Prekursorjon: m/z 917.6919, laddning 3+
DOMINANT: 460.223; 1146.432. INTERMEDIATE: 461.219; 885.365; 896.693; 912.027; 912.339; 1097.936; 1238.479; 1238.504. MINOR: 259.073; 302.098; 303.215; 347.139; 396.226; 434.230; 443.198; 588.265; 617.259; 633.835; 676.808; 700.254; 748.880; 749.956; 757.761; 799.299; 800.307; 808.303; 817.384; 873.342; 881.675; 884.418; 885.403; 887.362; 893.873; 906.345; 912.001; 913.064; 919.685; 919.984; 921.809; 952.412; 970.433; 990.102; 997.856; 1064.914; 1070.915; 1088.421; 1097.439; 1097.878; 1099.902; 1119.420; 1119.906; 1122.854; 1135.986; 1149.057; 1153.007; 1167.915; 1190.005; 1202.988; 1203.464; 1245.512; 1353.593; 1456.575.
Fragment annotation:
303.22 y2 +KR
700.25 y12++
757.76 y13++ +D
1146.43 y20++
1202.99 y21++ +I
1238.50 y22++ +A
347.14 b3 +M(ox)QA
460.22 b4 +I
1097.44 y20-H3PO4++
259.07 b2-NH3
396.23 b4-CH4SO
443.20 b4-NH3
912.03 parent-NH3+++
302.10 int. GDE
1097.94 y20-H3PO4++ isotope
Putative peptide: M(ox)QAIPEDAVHEDS(ph)GDEDGEDPDKR [favoured]
Precursor neutral mass: 2750.054 Da

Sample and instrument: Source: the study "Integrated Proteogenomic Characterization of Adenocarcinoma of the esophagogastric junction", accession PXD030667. Material from Homo sapiens was analysed. Digest: trypsin. Spectra were acquired on autoflex.